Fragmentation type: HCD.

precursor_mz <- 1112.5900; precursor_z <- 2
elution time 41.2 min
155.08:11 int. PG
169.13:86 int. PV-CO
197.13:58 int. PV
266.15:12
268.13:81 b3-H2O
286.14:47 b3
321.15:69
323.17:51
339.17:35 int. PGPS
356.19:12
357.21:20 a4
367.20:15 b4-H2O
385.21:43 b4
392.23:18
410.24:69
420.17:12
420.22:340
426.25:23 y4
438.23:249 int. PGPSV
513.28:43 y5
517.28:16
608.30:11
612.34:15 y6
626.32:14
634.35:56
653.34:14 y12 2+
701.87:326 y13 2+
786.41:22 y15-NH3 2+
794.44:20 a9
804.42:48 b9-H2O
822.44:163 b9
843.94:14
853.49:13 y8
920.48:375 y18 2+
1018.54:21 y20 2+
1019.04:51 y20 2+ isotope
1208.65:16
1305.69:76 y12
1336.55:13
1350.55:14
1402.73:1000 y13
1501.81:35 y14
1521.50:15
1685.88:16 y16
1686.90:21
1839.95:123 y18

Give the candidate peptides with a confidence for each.
STPVPGPSVPPPEELQVSPGPR
Confidence: confident, 98%
Alternative assignments: none

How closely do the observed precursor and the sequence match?
Error in ppm: +5.3 (calculated m/z 1112.5840).

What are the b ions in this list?
b3, b4 and b9.